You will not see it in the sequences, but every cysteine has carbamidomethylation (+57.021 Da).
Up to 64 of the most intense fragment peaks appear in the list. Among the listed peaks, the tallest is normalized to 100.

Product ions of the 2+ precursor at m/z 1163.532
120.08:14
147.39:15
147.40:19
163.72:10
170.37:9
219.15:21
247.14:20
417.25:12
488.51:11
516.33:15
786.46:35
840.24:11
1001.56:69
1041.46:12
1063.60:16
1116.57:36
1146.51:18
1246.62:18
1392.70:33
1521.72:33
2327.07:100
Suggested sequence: FVAENDEEFEDSQGNVVNRK (prob. 90%)
Modified residues: none
Chemical formula: C98H148N28O38
Bonds covered: 8 of 19
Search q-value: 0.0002
Precursor neutral mass: 2325.049 Da
Assignments: y(3) (417.25) | y(4) (516.33) | y(7) (786.46) | y(9) (1001.56) | y(10) (1116.57) | y(12) (1392.70) | y(13) (1521.72) | b(2) (247.14) | a(2) (219.15) | Imm-F (120.08)

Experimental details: Species listed for the study: Spodoptera frugiperda and Trichoplusia ni. Conditions of this sample: strain: High Five; material: cells; extract: tryptic peptides, high pH reversed-phase prefractionated; method: MaxQuant Andromeda peak list, HCD FTMS. The proteins underwent trypsin digestion. These are deconvoluted peaks, so an ion of higher charge, the precursor included, can appear at its 1+ m/z.